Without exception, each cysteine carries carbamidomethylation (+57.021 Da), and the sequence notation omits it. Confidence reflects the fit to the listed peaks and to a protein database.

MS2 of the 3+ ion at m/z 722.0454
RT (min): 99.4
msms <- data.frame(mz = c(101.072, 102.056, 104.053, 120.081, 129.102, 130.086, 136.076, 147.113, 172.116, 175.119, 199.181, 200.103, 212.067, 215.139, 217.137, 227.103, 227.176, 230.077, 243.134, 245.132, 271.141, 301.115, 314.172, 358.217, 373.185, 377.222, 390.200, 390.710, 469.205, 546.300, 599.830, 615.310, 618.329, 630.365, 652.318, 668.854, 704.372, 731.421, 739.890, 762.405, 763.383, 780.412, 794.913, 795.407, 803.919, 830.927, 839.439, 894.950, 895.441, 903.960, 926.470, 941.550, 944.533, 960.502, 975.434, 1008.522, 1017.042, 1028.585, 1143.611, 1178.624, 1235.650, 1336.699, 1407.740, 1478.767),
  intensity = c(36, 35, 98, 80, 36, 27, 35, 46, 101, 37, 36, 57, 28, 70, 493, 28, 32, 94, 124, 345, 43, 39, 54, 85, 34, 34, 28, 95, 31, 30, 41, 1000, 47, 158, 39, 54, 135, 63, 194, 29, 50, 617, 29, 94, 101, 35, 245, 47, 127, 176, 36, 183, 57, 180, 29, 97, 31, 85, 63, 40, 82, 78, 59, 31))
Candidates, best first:
- MLLEAQAATGGIIDPHRNEK, probability 99%
PTMs: none | Calculated monoisotopic mass: 2163.1106 Da | Bonds covered: 16 of 19 | Protein match: Desmoplakin (DSP, P15924) | Order taken from the database: G11-I12, P15-H16, N18-E19
Matched peaks: 147.113 [y1], 390.200 [y3], 546.300 [y4], 780.412 [y6], 390.710 [y6^2+], 895.441 [y7], 1008.522 [y8], 1178.624 [y10], 1235.650 [y11], 618.329 [y11^2+], 1336.699 [y12], 668.854 [y12^2+], 1407.740 [y13], 704.372 [y13^2+], 1478.767 [y14], 739.890 [y14^2+], 803.919 [y15^2+], 839.439 [y16^2+], 903.960 [y17^2+], 960.502 [y18^2+], 1017.042 [y19^2+], 245.132 [b2], 358.217 [b3], 129.102 [y1-18], 130.086 [y1-17], 762.405 [y6-18], 763.383 [y6-17], 794.913 [y15-18^2+], 795.407 [y15-17^2+], 830.927 [y16-17^2+], 894.950 [y17-18^2+], 217.137 [a2], 199.181 [int(LL-28)], 200.103 [int(AQ)], 215.139 [int(LE-28)], 227.176 [int(LL)], 243.134 [int(LE)], 271.141 [int(AQA)], 314.172 [int(LEA)], 101.072 [imm. Q], 102.056 [imm. E], 104.053 [imm. M]

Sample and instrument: The sample under study is from Homo sapiens. Conditions of this sample: material: stimulated saliva; extract: LysC and trypsin digest; method: nano-LC C18 reversed phase, Q Exactive HF, top12 DDA HCD. Fragmentation type: HCD.